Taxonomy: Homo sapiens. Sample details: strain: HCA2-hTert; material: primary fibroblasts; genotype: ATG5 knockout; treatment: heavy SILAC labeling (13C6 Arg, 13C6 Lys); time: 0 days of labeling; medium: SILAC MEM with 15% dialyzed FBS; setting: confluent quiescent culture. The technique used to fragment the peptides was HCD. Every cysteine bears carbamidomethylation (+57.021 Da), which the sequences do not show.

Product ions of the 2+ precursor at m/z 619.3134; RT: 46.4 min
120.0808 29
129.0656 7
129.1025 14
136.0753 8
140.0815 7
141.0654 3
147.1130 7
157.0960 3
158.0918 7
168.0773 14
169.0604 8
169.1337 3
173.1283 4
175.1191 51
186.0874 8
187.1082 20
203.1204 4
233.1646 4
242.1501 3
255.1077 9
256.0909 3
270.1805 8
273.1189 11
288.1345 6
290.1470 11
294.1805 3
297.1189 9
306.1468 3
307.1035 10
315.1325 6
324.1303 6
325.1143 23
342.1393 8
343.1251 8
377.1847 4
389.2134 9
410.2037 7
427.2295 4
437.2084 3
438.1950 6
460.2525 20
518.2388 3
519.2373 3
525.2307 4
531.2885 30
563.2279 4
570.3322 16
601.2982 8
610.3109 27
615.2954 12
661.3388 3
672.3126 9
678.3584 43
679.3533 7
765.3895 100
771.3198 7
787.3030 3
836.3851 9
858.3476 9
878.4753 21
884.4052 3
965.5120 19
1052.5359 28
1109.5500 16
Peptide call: QGSSLSFAAVDR (prob. 0.99)
Mods: none; Monoisotopic mass: 1236.6099 Da; Precursor error: +1.9 ppm; Matched intensity: 65%; Bonds covered: 11 of 11; Source protein: Inactive tyrosine-protein kinase 7 (PTK7, Q13308); Residues: 81-92; Protein's organism: Homo sapiens; Observed mass: 1236.612 Da
Assignments: 765.39 [y7], 175.12 [y1], 678.36 [y6], 531.29 [y5], 120.08 [imm. F], 1052.54 [y10], 610.31 [precursor-18(2+)], 878.48 [y8], 460.25 [y4], 965.51 [y9], 1109.55 [y11], 168.08 [b2-18], 273.12 [b3], 290.15 [y2], 389.21 [y3], 255.11 [b3-18], 186.09 [b2], 169.06 [b2-17], 343.13 [b4-17], 342.14 [b4-18], 158.09 [a2], 288.13 [internal SFA-18], 377.18 [internal SFAA], 256.09 [b3-17], 661.34 [y6-17], 306.15 [internal SFA], 242.15 [internal AAV]